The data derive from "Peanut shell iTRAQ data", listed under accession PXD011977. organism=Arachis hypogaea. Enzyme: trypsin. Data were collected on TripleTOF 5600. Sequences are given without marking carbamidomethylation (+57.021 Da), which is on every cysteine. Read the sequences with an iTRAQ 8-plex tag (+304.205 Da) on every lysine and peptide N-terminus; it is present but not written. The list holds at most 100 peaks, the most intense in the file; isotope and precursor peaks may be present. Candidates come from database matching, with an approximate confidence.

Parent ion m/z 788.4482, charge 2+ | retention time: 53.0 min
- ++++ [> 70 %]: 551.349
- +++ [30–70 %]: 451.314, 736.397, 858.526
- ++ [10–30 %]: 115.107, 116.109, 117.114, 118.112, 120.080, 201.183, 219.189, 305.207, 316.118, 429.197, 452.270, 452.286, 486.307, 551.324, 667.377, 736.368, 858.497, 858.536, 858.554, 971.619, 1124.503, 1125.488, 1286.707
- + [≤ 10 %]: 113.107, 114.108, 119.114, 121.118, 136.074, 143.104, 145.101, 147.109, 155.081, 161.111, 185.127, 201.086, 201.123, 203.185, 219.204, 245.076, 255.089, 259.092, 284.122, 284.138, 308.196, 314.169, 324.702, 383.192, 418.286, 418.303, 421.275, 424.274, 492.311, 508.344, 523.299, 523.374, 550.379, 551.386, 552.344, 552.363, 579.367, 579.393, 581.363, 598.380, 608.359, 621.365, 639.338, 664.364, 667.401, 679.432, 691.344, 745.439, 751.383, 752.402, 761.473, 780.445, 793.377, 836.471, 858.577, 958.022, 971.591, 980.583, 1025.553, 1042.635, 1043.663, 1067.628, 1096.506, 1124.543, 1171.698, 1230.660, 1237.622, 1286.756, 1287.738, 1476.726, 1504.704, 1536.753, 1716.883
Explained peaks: 113.107 is reporter ion, 114.108 is reporter ion, 115.107 is reporter ion, 116.109 is reporter ion, 117.114 is reporter ion, 118.112 is reporter ion, 119.114 is reporter ion, 121.118 is reporter ion, 452.286 is b1, 551.349 is b2, 745.439 is b4, 858.536 is b5, 971.619 is b6, 1025.553 is y10, 1171.698 is b8, 1286.707 is b9
Match: FVPPIIAEDIAS
ID confidence: very high
Modifications: only the fixed ones
Chemical formula: C67[13C]7H118N15[15N]O21
Intensity explained: 26%
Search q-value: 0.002
Protein: Glutamyl-tRNA(Gln) amidotransferase subunit A, chloroplastic/mitochondrial (GATA, A0A445EUX0)
Location: 537-548
Precursor neutral mass: 1574.882 Da
Order not fixed by the main ion series: A7-E8, I10-S12